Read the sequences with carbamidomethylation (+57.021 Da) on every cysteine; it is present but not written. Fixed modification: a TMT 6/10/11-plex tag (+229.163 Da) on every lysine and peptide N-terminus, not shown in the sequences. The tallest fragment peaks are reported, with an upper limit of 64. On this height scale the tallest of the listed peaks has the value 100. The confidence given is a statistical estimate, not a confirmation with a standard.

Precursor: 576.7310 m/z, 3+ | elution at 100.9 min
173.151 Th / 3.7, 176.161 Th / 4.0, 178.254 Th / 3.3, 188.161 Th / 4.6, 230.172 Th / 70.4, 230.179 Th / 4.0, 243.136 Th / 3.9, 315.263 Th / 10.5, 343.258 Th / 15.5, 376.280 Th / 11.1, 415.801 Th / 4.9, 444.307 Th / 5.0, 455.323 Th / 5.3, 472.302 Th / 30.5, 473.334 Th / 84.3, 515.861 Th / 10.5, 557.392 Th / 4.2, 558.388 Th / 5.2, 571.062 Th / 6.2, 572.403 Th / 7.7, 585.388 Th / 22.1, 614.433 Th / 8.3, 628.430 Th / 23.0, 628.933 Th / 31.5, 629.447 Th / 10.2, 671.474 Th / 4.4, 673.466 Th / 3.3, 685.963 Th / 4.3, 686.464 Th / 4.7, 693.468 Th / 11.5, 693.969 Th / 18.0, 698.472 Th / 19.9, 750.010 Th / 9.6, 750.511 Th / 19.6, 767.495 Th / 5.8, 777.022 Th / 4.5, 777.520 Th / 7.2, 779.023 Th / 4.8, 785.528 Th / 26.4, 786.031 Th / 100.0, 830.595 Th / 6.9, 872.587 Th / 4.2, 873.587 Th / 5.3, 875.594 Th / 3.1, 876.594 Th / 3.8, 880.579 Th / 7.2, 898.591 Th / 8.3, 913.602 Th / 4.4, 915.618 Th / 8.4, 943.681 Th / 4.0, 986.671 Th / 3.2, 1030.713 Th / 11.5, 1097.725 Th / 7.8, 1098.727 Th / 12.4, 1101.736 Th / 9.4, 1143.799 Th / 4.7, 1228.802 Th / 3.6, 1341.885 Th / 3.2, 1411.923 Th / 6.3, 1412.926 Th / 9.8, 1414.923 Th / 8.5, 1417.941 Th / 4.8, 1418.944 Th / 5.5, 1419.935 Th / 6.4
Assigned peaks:
mz,ion
376.280,y1
473.334,y2
830.595,y3
415.801,y3++
943.681,y4
1030.713,y5
515.861,y5++
1143.799,y6
572.403,y6++
693.468,y8++
343.258,b1
472.302,b2
585.388,b3
698.472,b4
898.591,b6
628.430,b7++
455.323,y2-H2O
767.495,b5-H2O
880.579,b6-H2O
315.263,a1
444.307,a2
557.392,a3
243.136,int EL
558.388,int SLK
671.474,int LSLK
230.172,tag ion
628.933,b7++ 13C
693.969,y8++ 13C
Matches:
#1 LELLSLKPK, probability 99%
Formula: C73[13C]12H149N14[15N]3O19 | Mass error: +10.5 ppm | Matched intensity: 57% | Backbone bonds with an ion: 8 of 8 | Protein match: tetrahydrofolate synthase (Dhaf_4360, B8FVG3) | Protein positions: 325-333 | Precursor neutral mass: 1727.171 Da

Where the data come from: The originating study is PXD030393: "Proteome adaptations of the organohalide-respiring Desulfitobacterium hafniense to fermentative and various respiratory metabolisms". The analysed material came from Desulfitobacterium hafniense DCB-2. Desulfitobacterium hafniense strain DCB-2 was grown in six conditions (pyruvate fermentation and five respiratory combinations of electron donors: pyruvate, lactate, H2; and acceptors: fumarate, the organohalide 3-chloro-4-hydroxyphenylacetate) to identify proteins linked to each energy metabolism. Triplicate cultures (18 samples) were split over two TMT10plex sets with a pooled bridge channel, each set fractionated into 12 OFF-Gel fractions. Sample details: strain: DCB-2; material: cells; extract: OFF-Gel peptide fraction; fraction: 11. Digest: trypsin. Precursors were fragmented using HCD; instrument: Orbitrap Fusion Lumos.